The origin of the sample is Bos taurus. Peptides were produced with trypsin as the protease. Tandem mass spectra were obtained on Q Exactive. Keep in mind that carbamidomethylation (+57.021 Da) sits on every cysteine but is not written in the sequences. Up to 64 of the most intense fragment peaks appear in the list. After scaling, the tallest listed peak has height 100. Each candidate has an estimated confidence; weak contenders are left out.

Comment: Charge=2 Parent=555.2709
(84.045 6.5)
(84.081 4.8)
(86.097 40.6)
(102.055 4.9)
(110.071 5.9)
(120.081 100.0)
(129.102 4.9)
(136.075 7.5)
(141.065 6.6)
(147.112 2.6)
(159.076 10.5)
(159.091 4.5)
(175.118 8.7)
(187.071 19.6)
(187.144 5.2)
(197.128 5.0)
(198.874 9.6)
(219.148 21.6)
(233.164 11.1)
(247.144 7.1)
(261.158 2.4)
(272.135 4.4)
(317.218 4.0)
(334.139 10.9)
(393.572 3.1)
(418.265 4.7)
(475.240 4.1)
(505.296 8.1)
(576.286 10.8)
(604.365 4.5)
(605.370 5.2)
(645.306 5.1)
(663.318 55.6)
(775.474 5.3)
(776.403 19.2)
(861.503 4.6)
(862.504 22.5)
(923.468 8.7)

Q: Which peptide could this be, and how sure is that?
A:
1) GEFLSTWNR: 99%

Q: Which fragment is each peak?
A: {"Imm-F": 120.081, "y5+": 663.318, "Imm-L/I": 86.097, "b2+": 187.071, "y6+": 776.403, "int. FL-CO": 233.164, "b3+": 334.139, "y4+": 576.286, "a2+": 159.076, "y1+": 175.118, "y7+": 923.468, "Imm-E-H2O": 84.045, "y5-H2O+": 645.306, "Imm-E": 102.055, "Imm-W": 159.091, "y2-NH3+": 272.135, "y3+": 475.240, "int. FL": 261.158}

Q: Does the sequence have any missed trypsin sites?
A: None present.

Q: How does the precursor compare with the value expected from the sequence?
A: By calculation the m/z is 555.2724, which means an error of -2.6 ppm.

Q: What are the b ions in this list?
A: b2 and b3.

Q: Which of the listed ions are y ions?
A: y1, y3, y4, y5, y6 and y7.